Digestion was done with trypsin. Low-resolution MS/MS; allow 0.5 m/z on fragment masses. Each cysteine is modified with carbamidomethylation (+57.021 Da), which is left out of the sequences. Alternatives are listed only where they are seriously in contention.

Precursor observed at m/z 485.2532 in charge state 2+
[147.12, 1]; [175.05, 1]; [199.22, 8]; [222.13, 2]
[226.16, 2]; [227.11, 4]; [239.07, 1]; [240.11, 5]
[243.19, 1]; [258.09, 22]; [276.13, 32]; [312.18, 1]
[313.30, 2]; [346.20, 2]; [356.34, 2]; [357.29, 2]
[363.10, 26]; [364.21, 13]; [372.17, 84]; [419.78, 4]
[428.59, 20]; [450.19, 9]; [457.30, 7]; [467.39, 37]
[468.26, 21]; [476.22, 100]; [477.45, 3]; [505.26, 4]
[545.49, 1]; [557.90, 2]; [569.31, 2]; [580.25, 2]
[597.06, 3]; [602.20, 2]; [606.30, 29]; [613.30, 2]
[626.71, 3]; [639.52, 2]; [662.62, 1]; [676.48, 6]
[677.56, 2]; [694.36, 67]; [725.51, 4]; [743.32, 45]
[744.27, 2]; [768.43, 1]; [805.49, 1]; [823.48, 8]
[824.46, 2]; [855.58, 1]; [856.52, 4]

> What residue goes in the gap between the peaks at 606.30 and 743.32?
Gap of 137.02 observed, consistent with residue mass 137.06 for histidine (H).

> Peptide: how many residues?
Length: 8 residues.

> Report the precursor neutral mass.
968.492 Da, the result of (m/z minus 1.00728) times 2.

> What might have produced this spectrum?
ILHTNDEK
Est. probability: 99%

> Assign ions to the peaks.
147.12 → y1
199.22 → a2
227.11 → b2
258.09 → y2-H2O
276.13 → y2
363.10 → y6-H2O++
364.21 → b3
372.17 → y6++
419.78 → y7-H2O++
428.59 → y7++
476.22 → prec-H2O++
505.26 → y4
606.30 → y5
676.48 → b6-H2O
677.56 → b6-H2O M+1
694.36 → b6
743.32 → y6
744.27 → y6 M+1
823.48 → b7
824.46 → b7 M+1
856.52 → y7

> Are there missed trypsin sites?
No missed sites.

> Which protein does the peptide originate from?
Uncharacterized protein (BN1321_50033, A0A068DV97), residues 31 to 38; number of other genes with the same peptide: 4.

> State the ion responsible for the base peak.
The signal at m/z 476.22 corresponds to prec-H2O++, namely the whole peptide after loss of water.

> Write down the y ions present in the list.
y1, y2, y4, y5, y6 and y7.